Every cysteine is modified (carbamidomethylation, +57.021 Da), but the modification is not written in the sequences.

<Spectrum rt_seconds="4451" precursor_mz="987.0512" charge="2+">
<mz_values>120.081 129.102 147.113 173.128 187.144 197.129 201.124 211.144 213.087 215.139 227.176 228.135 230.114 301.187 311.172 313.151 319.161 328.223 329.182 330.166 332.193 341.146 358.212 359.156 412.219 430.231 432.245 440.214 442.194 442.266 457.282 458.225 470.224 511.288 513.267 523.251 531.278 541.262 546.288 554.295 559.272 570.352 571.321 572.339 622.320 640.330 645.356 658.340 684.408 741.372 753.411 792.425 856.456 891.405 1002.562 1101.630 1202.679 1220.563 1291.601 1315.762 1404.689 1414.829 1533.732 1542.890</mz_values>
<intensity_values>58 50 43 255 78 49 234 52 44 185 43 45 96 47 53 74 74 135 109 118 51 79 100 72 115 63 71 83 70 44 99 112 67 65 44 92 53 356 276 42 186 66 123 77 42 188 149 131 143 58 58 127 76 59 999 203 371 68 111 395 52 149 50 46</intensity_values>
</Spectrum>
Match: TVETGAVITVPLFVNIGDK
Confidence: high
Modifications: none; Error: -0.1 ppm; Share of listed intensity explained: 75%; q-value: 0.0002; Cleavage: one end was not made by the enzyme
Assignments: 147.113 = y1 | 319.161 = y3 | 432.245 = y4 | 546.288 = y5 | 645.356 = y6 | 792.425 = y7 | 1002.562 = y9 | 1101.630 = y10 | 1202.679 = y11 | 1315.762 = y12 | 1414.829 = y13 | 1542.890 = y15 | 201.124 = b2 | 330.166 = b3 | 559.272 = b6 | 658.340 = b7 | 129.102 = y1-H2O | 470.224 = b5-H2O | 541.262 = b6-H2O | 640.330 = b7-H2O | 753.411 = b8-H2O | 173.128 = a2 | 531.278 = a6 | 187.144 = internal IT-CO | 197.129 = internal VP | 211.144 = internal PL | 215.139 = internal IT | 228.135 = internal NI | 230.114 = internal TGA | 329.182 = internal TGAV | 358.212 = internal PLF | 359.156 = internal ETGA | 457.282 = internal VPLF | 571.321 = internal PLFVN | 684.408 = internal PLFVNI | 120.081 = immonium F

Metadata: Digestion: trypsin. The peptide ions were fragmented by HCD; the mass spectrometer was Orbitrap Exploris 480.